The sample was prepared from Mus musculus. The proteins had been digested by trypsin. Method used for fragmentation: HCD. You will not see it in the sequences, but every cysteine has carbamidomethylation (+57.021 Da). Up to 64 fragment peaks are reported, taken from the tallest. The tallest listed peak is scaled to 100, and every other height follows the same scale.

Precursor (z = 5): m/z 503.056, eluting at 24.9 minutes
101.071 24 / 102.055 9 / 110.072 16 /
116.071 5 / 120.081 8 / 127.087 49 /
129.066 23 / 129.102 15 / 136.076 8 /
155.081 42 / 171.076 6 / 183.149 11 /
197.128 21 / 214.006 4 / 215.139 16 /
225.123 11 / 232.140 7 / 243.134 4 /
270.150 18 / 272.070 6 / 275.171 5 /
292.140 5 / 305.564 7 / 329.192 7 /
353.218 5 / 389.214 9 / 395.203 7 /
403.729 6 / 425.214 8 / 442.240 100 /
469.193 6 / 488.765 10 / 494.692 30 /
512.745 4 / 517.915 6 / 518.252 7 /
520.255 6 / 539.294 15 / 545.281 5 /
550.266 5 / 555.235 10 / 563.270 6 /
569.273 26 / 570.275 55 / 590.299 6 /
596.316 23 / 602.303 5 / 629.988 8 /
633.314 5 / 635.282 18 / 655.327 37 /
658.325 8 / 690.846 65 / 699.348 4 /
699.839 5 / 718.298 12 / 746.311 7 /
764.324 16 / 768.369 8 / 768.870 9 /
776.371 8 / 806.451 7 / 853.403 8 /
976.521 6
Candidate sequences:
* GPVGPHGPPGKDGTSGHP[Oxidation]GPIGPP[Oxidation]GPR (prob. 0.40)
Observed mass: 2510.244 Da
What each peak is: 442.240: y4, 127.087: a2, 155.081: b2, 569.273: b19^3, 596.316: y6, 197.128: int. PV, 270.150: y5^2, 110.072: Imm-H, 539.294: y5, 488.765: y10^2, 768.870: b17^2 iso1, 853.403: b19^2, 658.325: b22^3, 768.369: b17^2, 425.214: y4-NH3, 329.192: y3, 806.451: y8, 171.076: int. P[Oxidation]G, 403.729: y8^2, 976.521: y10, 550.266: b18^3, 545.281: b6, 699.839: b16^2, 602.303: b7, 292.140: int. GPH, 699.348: b8